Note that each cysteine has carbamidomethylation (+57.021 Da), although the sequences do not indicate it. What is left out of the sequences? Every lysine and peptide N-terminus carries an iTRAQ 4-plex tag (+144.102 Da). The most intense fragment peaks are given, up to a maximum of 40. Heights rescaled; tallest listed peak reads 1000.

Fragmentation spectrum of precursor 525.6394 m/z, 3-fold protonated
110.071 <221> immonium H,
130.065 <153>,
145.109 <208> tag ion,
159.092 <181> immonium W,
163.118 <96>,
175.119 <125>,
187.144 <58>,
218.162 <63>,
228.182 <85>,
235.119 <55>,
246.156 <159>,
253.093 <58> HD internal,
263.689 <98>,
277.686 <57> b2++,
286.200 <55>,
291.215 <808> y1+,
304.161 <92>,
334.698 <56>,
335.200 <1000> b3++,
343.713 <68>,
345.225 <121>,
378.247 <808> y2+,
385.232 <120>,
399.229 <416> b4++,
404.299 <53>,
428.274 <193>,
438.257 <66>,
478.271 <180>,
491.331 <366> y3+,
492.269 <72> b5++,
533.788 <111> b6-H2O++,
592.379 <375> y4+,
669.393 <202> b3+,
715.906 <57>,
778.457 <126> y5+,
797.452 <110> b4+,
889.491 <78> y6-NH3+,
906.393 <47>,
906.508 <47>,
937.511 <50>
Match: KHDQWTISK - confident, 99%
Chemical formula: C63[13C]9H115N18[15N]3O18
Calculated mass: 1573.8942 Da
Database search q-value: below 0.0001
Protein: Coiled-coil domain-containing protein 183 (Ccdc183, A2AJB1)
Location: 64-72
Taxon: Mus musculus
Observed mass: 1573.896 Da

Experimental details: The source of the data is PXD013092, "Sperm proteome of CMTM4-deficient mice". The sample comes from Mus musculus. Enzymatic digestion was performed using trypsin. Recorded on Q Exactive.